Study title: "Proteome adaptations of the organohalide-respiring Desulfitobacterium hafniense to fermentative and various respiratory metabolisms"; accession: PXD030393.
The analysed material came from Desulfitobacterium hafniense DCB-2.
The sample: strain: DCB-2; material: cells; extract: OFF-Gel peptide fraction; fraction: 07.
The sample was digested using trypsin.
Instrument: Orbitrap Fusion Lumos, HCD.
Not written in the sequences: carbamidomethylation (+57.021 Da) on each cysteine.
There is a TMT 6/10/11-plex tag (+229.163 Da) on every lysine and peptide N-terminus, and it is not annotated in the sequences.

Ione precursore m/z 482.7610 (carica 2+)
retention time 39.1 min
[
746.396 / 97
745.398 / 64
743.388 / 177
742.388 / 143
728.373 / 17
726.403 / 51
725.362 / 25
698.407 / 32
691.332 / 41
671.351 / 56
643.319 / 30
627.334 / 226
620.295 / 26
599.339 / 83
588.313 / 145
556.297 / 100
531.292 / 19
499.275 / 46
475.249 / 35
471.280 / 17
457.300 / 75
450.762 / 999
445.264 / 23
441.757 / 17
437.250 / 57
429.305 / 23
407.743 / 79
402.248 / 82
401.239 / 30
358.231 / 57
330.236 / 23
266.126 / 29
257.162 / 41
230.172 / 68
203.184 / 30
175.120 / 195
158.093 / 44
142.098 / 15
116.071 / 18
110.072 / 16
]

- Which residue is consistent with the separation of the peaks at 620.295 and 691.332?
  Taking the difference yields 71.037, in agreement with alanine (A), residue mass 71.037.

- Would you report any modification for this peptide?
  Yes. The peptide carries the following: oxidation on M1.

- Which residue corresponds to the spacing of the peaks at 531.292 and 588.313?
  The spacing comes out at 57.021. That corresponds to glycine (G), residue mass 57.021.

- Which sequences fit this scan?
  M[Oxidation]GEGAVR (firm)

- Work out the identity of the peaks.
  158.093 → y1-NH3
175.120 → y1
230.172 → whole tag
257.162 → y2-NH3
402.248 → y4
450.762 → precursor-CH4SO++
499.275 → b3-CH4SO
531.292 → y5
556.297 → b4-CH4SO
588.313 → y6
620.295 → b4
627.334 → b5-CH4SO
691.332 → b5
726.403 → b6-CH4SO

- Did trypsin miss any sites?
  There are none.

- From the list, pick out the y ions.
  y1, y4, y5 and y6.

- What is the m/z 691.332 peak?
  The peak at m/z 691.332 is the ion b5, which here means the first 5 residues (MGEGA), charge 1+.

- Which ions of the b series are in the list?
  b4 and b5.